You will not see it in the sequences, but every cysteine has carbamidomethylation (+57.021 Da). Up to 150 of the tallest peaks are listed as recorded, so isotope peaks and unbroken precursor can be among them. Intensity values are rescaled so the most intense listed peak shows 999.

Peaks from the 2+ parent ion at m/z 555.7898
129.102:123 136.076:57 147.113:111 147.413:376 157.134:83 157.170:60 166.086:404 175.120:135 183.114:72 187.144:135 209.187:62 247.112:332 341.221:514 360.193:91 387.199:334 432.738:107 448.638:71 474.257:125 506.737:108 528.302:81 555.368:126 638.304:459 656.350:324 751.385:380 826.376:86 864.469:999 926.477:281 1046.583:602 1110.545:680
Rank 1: VM(+15.99)LLNHPDR, almost certain, 99%
Calculated mass: 1109.5652 Da; Explained intensity: 47%; Bonds covered: 5 of 8; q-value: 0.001; Taxon: Trichoplusia ni; Precursor neutral mass: 1109.565 Da; Residues whose order the peaks leave open: V1-M2, N5-H6, P7-D8
Identified fragments:
175.120 → y1
183.114 → b2-CH4SO
247.112 → b2
341.221 → internal LLN
360.193 → b3
387.199 → y3
432.738 → y7++
638.304 → y5
751.385 → y6
864.469 → y7

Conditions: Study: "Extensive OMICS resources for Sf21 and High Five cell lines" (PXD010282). Organisms in this study: Spodoptera frugiperda and Trichoplusia ni. Experimental condition: strain: High Five; material: cells; extract: tryptic peptides, high pH reversed-phase prefractionated; method: MaxQuant Andromeda peak list, HCD FTMS. Proteins were cut into peptides with trypsin. Charge deconvolution was applied to those fragments whose charge was readable.